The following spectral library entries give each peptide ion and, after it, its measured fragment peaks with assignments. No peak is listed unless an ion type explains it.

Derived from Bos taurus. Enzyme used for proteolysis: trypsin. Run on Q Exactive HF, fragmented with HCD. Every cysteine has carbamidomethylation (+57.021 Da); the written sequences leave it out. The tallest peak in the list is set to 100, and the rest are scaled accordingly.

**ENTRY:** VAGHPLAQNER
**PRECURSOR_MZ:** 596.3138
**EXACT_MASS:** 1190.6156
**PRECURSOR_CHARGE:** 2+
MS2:
110.071, 25 [Imm-H]
158.092, 3 [y1-NH3]
167.093, 17 [GH-CO internal]
175.119, 18 [y1]
195.088, 8 [GH internal]
266.125, 4 [AGH internal]
337.198, 28 [a4]
365.193, 15 [b4]
414.221, 5 [y7++]
473.747, 2 [y8-H2O++]
482.750, 5 [y8++]
546.262, 3 [y4]
546.782, 3 [y10++]
617.296, 9 [y5]
730.384, 7 [y6]
810.410, 5 [y7-NH3]
827.434, 100 [y7]
964.487, 3 [y8]
1021.522, 4 [y9]
P(correct): 99%

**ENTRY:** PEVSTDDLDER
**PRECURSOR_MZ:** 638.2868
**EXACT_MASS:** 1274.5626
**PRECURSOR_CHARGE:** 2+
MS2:
171.076, 7 [ST-H2O internal]
175.118, 27 [y1]
189.087, 4 [ST internal]
199.107, 64 [a2]
209.094, 4 [b2-H2O]
227.102, 100 [b2]
304.161, 55 [y2]
326.170, 16 [b3]
413.203, 4 [b4]
532.273, 15 [y4]
647.298, 16 [y5]
762.324, 12 [y6]
863.371, 21 [y7]
932.402, 4 [y8-H2O]
950.402, 69 [y8]
1031.458, 6 [y9-H2O]
1049.471, 68 [y9]
1161.497, 6 [y10-NH3]
1178.514, 31 [y10]
P(correct): 99%

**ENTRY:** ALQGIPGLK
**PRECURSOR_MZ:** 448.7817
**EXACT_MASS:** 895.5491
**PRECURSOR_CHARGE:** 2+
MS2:
129.100, 9 [y1-H2O]
147.112, 14 [y1]
157.134, 74 [a2]
185.128, 16 [b2]
207.639, 8 [y4++]
260.196, 6 [y2]
268.166, 11 [GIP internal]
313.183, 7 [b3]
317.213, 8 [y3]
348.209, 4 [y7-NH3++]
414.270, 100 [y4]
527.354, 4 [y5]
584.376, 26 [y6]
695.407, 27 [y7-NH3]
712.431, 18 [y7]
P(correct): 99%

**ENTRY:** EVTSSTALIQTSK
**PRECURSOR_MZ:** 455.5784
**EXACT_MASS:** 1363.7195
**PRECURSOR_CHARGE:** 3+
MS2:
129.102, 15 [y1-H2O]
147.113, 22 [y1]
201.123, 44 [a2]
211.107, 16 [b2-H2O]
216.134, 8 [y2-H2O]
229.118, 13 [b2]
234.145, 28 [y2]
312.155, 28 [b3-H2O]
335.192, 53 [y3]
399.187, 19 [b4-H2O]
445.239, 34 [y4-H2O]
446.225, 52 [y4-NH3]
463.251, 60 [y4]
558.326, 8 [y5-H2O]
576.334, 100 [y5]
658.297, 8 [b7-H2O]
689.418, 56 [y6]
760.454, 26 [y7]
P(correct): 99%